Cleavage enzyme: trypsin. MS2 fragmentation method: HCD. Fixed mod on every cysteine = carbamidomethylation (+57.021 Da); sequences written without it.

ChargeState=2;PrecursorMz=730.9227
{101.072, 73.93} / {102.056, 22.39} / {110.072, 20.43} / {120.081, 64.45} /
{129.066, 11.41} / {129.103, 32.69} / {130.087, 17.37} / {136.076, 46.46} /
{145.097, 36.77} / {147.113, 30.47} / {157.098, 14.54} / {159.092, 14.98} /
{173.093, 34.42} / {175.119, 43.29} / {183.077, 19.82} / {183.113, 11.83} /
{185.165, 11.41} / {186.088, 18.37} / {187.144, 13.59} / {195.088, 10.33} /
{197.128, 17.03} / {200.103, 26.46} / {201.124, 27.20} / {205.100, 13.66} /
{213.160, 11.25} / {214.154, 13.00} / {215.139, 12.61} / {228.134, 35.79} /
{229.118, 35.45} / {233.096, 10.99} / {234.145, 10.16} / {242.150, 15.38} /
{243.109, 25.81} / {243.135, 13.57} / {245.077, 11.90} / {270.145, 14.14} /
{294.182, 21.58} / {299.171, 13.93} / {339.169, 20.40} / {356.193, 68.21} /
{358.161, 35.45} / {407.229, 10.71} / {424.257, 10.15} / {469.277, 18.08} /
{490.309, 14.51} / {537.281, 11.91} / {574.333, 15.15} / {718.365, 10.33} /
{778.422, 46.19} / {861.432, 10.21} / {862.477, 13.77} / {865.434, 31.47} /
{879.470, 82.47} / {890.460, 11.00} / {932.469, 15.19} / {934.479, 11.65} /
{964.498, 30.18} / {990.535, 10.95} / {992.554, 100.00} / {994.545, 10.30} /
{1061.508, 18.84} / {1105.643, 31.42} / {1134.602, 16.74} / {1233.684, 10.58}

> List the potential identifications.
LNQIITGFQSAIR
Confidence in the match: 0.90

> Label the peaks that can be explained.
175.119 y1 +R, 574.333 y5, 778.422 y7 +GF, 879.470 y8 +T, 992.554 y9 +I, 1105.643 y10 +I, 228.134 b2 +LN, 356.193 b3 +Q, 469.277 b4 +I, 339.169 b3-17, 101.072 imm Q, 120.081 imm F

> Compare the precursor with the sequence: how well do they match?
The m/z should be 730.9146 in theory, so the error is +11.0 ppm.